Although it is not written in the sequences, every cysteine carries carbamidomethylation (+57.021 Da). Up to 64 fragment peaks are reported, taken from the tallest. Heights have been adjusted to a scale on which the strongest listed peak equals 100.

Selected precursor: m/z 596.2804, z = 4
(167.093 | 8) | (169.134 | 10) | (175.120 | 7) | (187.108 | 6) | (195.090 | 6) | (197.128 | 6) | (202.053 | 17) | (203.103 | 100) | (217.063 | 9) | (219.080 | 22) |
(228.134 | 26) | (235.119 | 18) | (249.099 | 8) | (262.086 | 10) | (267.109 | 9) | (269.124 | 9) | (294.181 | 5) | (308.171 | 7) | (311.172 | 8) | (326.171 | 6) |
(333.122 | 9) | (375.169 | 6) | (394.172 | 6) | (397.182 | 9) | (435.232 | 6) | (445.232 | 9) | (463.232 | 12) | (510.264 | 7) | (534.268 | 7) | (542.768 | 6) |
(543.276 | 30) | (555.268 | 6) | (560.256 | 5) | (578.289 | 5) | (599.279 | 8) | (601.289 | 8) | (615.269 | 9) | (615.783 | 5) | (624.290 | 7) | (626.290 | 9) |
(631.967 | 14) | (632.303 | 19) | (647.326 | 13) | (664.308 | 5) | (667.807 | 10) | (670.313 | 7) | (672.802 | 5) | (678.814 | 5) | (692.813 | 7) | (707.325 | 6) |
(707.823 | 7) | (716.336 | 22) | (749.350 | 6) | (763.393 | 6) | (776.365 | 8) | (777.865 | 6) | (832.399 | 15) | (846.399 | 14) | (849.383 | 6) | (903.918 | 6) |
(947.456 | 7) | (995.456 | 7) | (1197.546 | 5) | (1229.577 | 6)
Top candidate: GVAM(+15.99)NPVEHPHGGGNHQHIGHPS 0.95
Backbone bonds with an ion: 12 of 22 | Specificity: one end was not made by the enzyme | Order taken from the database: G1-A3, P6-V7, E8-H9, N15-Q17, G20-H21, P22-S23
Assigned peaks: {"y2+": 203.103, "b3+": 228.134, "int. HIG": 308.171, "b4-CH4SO+": 311.172, "int. PVE": 326.171, "int. AM(+15.99)N": 333.122, "b4+": 375.169, "y4+": 397.182, "int. HIGH": 445.232, "int. PVEH": 463.232, "y5+": 510.264, "y12++": 599.279, "y18+++": 631.967, "y18+++ isotope": 632.303, "y6+": 647.326, "y13++": 667.807, "b14++": 678.814, "y14-H2O++": 707.325, "y14-NH3++": 707.823, "y14++": 716.336, "y16++": 849.383, "y18++": 947.456, "y19-H2O++": 995.456, "y12+": 1197.546}

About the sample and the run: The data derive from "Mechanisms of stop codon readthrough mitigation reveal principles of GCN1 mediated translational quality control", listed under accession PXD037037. Species listed for the study: Caenorhabditis elegans and Homo sapiens. Protease for the digest: trypsin. The instrument in this experiment was Q Exactive HF; ions were fragmented by HCD.